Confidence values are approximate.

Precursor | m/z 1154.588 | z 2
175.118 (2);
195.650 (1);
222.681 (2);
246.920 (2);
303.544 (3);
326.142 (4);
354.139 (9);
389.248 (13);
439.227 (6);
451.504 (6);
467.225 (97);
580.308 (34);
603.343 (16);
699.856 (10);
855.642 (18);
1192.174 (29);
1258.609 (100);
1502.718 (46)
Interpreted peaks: {"175.118": "y1", "326.142": "a4", "354.139": "b4", "389.248": "y3", "439.227": "a5", "467.225": "b5", "580.308": "b6", "603.343": "y5", "1258.609": "y11"}
Candidate sequences:
  (pyro)-QAGNLLLLDEPTNDLDVDTLR, 90%
Calculated monoisotopic mass: 2307.1594 Da | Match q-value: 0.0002 | Species: Chlamydomonas reinhardtii | Neutral mass: 2307.161 Da

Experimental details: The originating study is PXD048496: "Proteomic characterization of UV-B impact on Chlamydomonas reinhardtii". Species sampled: Chlamydomonas reinhardtii. The sample: material: cells, membrane-enriched pellet; treatment: UV-B; time: 16 h; medium: High Salt Medium. The peptides result from digestion with trypsin. These spectra were measured on Q Exactive HF.